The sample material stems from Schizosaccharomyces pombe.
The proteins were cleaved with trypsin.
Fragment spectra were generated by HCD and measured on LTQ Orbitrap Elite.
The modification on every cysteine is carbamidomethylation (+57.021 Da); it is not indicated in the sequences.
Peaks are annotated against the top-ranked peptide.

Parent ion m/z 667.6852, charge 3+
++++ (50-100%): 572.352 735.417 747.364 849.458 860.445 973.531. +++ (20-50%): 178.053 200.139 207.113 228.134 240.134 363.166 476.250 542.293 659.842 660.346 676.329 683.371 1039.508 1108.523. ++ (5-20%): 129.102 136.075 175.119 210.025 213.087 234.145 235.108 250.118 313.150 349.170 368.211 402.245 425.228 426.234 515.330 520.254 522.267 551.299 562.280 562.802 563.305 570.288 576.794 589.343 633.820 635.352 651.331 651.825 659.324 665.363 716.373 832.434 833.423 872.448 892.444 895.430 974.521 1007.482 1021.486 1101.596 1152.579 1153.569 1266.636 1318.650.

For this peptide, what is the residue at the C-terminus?
Arginine (R)

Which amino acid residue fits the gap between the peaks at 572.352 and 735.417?
The gap equals 163.065 and corresponds to tyrosine (Y), which has a residue mass of 163.063.

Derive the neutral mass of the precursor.
Taking the proton mass 1.00728 off the m/z and then multiplying by 3 gives 2000.034 Da.

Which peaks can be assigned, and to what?
  175.119 y1 +R
  402.245 y3 +NI
  515.330 y4 +L
  572.352 y5 +G
  735.417 y6 +Y
  368.211 y6++
  849.458 y7 +N
  425.228 y7++
  659.842 y12++
  716.373 y13++ +L
  872.448 y16++ +PSQ
  570.288 b5
  683.371 b6 +L
  1039.508 b10
  520.254 b10++
  1152.579 b11 +L
  576.794 b11++
  1266.636 b12 +N
  633.820 b12++
  832.434 y7-NH3
  651.331 y12-NH3++
  240.134 b2-H2O
  665.363 b6-H2O
  1021.486 b10-H2O
  542.293 a5
  200.139 internal-LN-CO
  213.087 internal-PD
  228.134 internal-LN
  313.150 internal-PSQ
  426.234 internal-PSQL
  136.075 imm Y
  660.346 y12++ M+1

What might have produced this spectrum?
EKPSQLPDSGLNYGLNIR
ID confidence: confident, 99%

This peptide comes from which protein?
Pre-mRNA-splicing factor cwf28 (cwf28, O43031), residues 81 to 98.

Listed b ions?
b5, b6, b10, b11 and b12.

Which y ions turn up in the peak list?
y1, y3, y4, y5, y6, y7, y12, y13 and y16.